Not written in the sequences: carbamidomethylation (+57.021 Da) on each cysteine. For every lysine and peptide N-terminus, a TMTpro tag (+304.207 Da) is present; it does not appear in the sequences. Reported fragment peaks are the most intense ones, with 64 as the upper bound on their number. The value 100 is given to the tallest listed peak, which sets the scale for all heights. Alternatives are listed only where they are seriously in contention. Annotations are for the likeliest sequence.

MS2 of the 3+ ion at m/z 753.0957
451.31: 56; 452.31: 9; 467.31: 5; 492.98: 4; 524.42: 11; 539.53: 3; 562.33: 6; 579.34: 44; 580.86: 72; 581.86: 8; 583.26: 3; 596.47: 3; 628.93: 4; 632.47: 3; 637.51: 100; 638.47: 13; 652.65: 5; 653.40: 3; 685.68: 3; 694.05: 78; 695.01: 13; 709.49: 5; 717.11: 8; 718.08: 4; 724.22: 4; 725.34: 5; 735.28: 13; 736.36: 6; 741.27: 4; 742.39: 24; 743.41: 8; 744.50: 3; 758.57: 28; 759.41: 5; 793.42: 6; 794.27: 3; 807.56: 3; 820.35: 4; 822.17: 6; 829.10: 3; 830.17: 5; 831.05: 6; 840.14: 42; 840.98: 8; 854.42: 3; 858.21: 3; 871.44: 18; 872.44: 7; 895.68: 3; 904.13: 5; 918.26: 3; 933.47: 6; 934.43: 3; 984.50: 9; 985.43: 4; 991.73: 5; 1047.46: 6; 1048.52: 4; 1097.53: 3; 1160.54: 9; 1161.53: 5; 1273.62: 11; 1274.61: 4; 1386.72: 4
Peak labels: 451.31 (y1 +K), 579.34 (y2 +Q), 742.39 (y3 +Y), 871.44 (y4 +E), 984.50 (y5 +L), 1097.53 (y6 +L), 820.35 (b4), 933.47 (b5 +L), 1047.46 (b6 +N), 524.42 (b6 2+), 1160.54 (b7 +L), 580.86 (b7 2+), 1273.62 (b8 +L), 637.51 (b8 2+), 1386.72 (b9 +L), 694.05 (b9 2+), 758.57 (b10 2+ +E), 840.14 (b11 2+ +Y), 904.13 (b12 2+ +Q), 562.33 (y2-NH3), 725.34 (y3-NH3), 854.42 (y4-NH3), 452.31 (y1 isotope), 743.41 (y3 isotope), 872.44 (y4 isotope), 934.43 (b5 isotope), 985.43 (y5 isotope), 1048.52 (b6 isotope), 1161.53 (b7 isotope), 1274.61 (b8 isotope)
Candidate: AEEWLNLLLEYQK (0.99)
Calculated mass: 2256.2651 Da
Explained intensity: 77%
Bond coverage: 9 of 12
Source protein: Dystrophin (DMD, P11532)
Organism: Homo sapiens
Precursor neutral mass: 2256.265 Da
Residues the ladder does not order: A1-W4

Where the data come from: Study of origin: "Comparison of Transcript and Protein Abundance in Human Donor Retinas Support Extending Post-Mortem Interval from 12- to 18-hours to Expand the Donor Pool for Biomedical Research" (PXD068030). Sample source (organism): Homo sapiens. Recorded for this sample: material: retina (macular punch inferior to fovea); mixed in multiplex: post-mortem interval 12 h and 18 h, 7 donors; fraction: high pH fraction 34% acetonitrile. Protein cleavage by trypsin. Data were collected with CID fragmentation on Orbitrap Eclipse. Expect fragment mass errors of up to 0.5 m/z.